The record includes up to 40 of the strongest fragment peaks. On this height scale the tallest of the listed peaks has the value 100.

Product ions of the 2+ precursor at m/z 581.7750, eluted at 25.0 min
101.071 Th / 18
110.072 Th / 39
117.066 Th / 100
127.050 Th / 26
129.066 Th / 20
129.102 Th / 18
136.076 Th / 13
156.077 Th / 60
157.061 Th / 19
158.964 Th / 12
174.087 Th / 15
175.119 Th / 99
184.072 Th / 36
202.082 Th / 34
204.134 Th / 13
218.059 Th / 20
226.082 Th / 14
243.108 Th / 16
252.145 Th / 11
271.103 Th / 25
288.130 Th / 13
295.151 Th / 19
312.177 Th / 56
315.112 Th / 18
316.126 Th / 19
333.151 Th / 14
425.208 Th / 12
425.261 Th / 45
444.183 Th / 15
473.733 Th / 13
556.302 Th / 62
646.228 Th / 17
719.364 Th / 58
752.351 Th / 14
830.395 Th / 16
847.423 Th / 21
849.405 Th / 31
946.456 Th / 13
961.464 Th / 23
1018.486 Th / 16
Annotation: 101.07 (immonium Q); 110.07 (immonium H); 117.07 (a1); 136.08 (immonium Y); 174.09 (a2); 175.12 (y1); 184.07 (b2-H2O); 202.08 (b2); 243.11 (NQ internal); 288.13 (a3); 295.15 (y2-NH3); 312.18 (y2); 316.13 (b3); 425.26 (y3); 444.18 (b4); 556.30 (y4); 719.36 (y5); 830.40 (y6-NH3); 847.42 (y6); 961.46 (y7); 1018.49 (y8)
Rank 1: (cam)-SGNQYMLHR
Probability correct: 90%
Runners-up: none in contention
Precursor mass error: +0.4 ppm | Bonds covered: 8 of 8 | Order taken from the database: none

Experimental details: Taxonomy: Mus musculus. The study used heparin affinity proteomics to identify heparin-binding proteins in pancreas and plasma of normal mice and mice with caerulein-induced acute pancreatitis. This dataset covers the heparin-bound fraction of plasma from normal mice and mice with acute pancreatitis. Sample conditions: strain: CD1; material: plasma; extract: heparin-bound fraction; health: normal pancreas. Proteins were cut into peptides with trypsin. Recorded on Q Exactive.